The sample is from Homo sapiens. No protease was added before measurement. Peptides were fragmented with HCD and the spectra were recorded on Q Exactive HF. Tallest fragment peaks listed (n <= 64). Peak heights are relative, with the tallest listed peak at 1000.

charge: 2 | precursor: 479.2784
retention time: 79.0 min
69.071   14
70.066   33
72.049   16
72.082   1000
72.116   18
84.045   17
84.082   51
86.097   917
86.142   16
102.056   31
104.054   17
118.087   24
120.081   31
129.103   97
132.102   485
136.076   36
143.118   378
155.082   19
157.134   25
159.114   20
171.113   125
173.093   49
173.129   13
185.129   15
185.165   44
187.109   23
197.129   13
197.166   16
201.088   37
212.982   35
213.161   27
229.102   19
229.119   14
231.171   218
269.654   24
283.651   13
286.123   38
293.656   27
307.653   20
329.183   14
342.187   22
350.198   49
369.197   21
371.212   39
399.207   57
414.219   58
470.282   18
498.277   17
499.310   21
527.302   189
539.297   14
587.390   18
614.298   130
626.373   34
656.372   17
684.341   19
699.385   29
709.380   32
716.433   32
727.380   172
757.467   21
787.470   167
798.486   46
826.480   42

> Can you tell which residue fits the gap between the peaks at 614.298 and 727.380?
Between the peaks lies a gap of 113.082, matching leucine or isoleucine (L/I), for which the residue mass is 113.084.

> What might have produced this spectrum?
AEKGPMIVL
Confidence in the match: almost certain

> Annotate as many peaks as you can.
{"imm P": 70.066, "imm V": 72.082, "imm E-H2O": 84.045, "imm K-NH3": 84.082, "imm L/I": 86.097, "imm E": 102.056, "imm M": 104.054, "y1": 132.102, "GP internal": 155.082, "a2": 173.093, "b2": 201.088, "y2-H2O": 213.161, "PM internal": 229.102, "y2": 231.171, "GPM internal": 286.123, "b6++": 307.653, "b3": 329.183, "PMI internal": 342.187, "GPMI internal": 399.207, "KGPM internal": 414.219, "b6": 614.298, "a7": 699.385, "b7-H2O": 709.380, "b7": 727.380, "y7": 757.467}

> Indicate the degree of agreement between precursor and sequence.
Since the calculated m/z is 479.2755, the error works out to +6.0 ppm.

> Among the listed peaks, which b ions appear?
b2, b3, b6 and b7.